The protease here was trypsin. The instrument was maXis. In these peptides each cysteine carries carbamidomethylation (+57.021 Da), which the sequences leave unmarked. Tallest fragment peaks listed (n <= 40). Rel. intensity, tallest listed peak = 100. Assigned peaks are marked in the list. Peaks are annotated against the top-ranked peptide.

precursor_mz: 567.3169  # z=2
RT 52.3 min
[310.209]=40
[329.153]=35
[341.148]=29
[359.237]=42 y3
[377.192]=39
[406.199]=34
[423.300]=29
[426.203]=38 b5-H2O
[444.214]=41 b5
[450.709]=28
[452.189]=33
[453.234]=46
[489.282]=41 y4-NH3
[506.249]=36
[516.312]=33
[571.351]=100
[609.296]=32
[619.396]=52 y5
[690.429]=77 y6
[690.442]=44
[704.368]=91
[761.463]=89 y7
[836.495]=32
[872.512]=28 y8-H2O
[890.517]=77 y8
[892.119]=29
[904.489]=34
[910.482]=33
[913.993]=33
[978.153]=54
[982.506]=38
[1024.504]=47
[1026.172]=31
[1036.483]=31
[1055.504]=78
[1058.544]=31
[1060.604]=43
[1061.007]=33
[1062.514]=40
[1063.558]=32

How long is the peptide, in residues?
A total of 11 residues.

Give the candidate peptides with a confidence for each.
GSVEAALFALR
Estimated confidence: 99%